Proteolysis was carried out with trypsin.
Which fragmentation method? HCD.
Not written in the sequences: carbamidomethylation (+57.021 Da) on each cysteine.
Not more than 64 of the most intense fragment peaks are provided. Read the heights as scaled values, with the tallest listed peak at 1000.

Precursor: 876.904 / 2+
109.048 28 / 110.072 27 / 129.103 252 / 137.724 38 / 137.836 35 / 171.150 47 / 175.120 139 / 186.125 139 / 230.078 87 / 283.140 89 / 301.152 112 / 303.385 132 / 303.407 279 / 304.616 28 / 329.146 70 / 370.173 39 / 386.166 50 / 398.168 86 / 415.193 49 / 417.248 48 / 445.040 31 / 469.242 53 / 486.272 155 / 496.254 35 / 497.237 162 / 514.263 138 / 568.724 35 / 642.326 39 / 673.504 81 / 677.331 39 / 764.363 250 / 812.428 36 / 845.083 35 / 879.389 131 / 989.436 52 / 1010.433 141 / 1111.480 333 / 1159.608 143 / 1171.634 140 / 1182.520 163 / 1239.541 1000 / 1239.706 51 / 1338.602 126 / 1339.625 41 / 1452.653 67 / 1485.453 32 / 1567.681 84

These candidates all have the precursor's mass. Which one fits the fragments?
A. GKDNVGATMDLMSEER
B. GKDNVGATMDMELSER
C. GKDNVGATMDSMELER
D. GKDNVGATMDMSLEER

GKDNVGATMDSMELER, listed as C. b and y ions with a match: 16 for A, 16 for B, 18 for C and 16 for D.

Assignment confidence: 99%
Fragment ions: 175.12 = y1; 417.25 = y3; 677.33 = y5; 764.36 = y6; 879.39 = y7; 1010.43 = y8; 1111.48 = y9; 1182.52 = y10; 1239.54 = y11; 1338.60 = y12; 1452.65 = y13; 1567.68 = y14; 186.13 = b2; 301.15 = b3; 415.19 = b4; 514.26 = b5; 642.33 = b7; 989.44 = b10; 283.14 = b3-H2O; 398.17 = b4-NH3; 496.25 = b5-H2O; 497.24 = b5-NH3; 486.27 = a5; 230.08 = internal DN; 329.15 = internal DNV; 386.17 = internal DNVG